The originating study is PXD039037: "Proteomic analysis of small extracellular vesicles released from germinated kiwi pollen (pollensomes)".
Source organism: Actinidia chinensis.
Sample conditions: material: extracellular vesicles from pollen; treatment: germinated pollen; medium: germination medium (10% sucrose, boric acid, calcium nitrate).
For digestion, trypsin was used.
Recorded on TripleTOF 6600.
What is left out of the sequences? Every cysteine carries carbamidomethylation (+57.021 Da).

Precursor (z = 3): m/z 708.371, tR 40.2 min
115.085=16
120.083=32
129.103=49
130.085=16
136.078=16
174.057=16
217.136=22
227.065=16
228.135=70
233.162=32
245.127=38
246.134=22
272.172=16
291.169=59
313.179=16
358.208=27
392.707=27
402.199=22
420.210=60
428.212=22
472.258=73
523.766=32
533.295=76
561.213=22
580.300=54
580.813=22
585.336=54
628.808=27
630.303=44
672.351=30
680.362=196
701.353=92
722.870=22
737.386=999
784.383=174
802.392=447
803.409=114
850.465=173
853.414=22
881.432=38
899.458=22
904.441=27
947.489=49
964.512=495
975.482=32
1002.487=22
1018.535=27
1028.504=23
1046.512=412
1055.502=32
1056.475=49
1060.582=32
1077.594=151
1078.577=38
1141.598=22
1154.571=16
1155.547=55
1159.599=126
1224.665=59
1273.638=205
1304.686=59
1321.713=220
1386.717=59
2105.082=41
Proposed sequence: KLSDADATPFLNLGFIEGSK 99%
Monoisotopic mass: 2122.0946 Da | Bonds covered: 12 of 19 | Protein match: Pectinesterase (CEY00_Acc02758, A0A2R6RR27) | Species: Actinidia chinensis | Precursor neutral mass: 2122.091 Da | Residues the ladder does not order: K1-D6, G18-K20
Ions assigned: 737.386 = y7, 964.512 = y9, 802.392 = b8, 1046.512 = b10, 1321.713 = y12, 1273.638 = b12, 680.362 = y6, 784.383 = b8-H2O, 850.465 = y8, 1077.594 = y10, 1159.599 = b11, 701.353 = b7, 533.295 = y5, 472.258 = int(PFLN), 228.135 = int(LN), 420.210 = y4, 291.169 = y3, 1224.665 = y11, 1304.686 = y12-NH3, 1386.717 = b13, 580.300 = b11²⁺, 585.336 = int(PFLNL), 947.489 = y9-NH3, 129.103 = y1-H2O, 630.303 = b6, 245.127 = int(PF), 881.432 = b9-H2O, 1060.582 = y10-NH3, 120.083 = Imm-F, 523.766 = b10²⁺, 628.808 = b12-NH3²⁺, 1028.504 = b10-H2O, 402.199 = y4-H2O, 899.458 = b9, 1141.598 = b11-H2O, 130.085 = y1-NH3